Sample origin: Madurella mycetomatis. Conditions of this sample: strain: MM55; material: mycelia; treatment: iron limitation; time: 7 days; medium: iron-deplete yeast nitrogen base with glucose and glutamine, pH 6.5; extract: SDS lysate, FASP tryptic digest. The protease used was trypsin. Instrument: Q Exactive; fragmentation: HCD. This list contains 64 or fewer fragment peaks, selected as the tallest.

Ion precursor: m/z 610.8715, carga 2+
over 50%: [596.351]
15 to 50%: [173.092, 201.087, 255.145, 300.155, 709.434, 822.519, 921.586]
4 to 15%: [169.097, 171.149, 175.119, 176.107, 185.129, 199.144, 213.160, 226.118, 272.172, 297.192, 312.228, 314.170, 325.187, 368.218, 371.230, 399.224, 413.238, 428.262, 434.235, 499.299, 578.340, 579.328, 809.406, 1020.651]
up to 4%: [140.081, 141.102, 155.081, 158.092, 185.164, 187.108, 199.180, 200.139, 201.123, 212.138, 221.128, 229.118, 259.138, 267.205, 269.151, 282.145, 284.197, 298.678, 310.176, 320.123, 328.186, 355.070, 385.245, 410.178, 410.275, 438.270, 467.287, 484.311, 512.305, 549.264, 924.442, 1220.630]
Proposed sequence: AEVVLIPAGVPR, probability 0.99
Formula: C56H97N15O15 | Monoisotopic mass: 1219.7289 Da | Mass error: -0.3 ppm | Cleavages seen: 9 of 11 | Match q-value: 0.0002 | Taxon: Madurella mycetomatis | Neutral mass: 1219.728 Da | Cleavage: one end was not made by the enzyme | Stretches of unproven order: A1-E2, G9-V10
Annotated peaks:
141.102,int(PA-CO)
158.092,y1-NH3
169.097,int(PA)
171.149,int(VV-CO)
173.092,a2
175.119,y1
185.164,int(VL-CO)
199.144,int(VV)
201.087,b2
201.123,int(EV-CO)
213.160,int(VL)
226.118,int(PAG)
229.118,int(EV)
255.145,y2-NH3
272.172,y2
282.145,b3-H2O
298.678,y6++
300.155,b3
310.176,int(EVV-H2O)
312.228,int(VVL)
325.187,int(PAGV)
328.186,int(EVV)
371.230,a4
399.224,b4
428.262,y4
484.311,a5
499.299,y5
512.305,b5
579.328,y6-NH3
596.351,y6
709.434,y7
822.519,y8
921.586,y9
1020.651,y10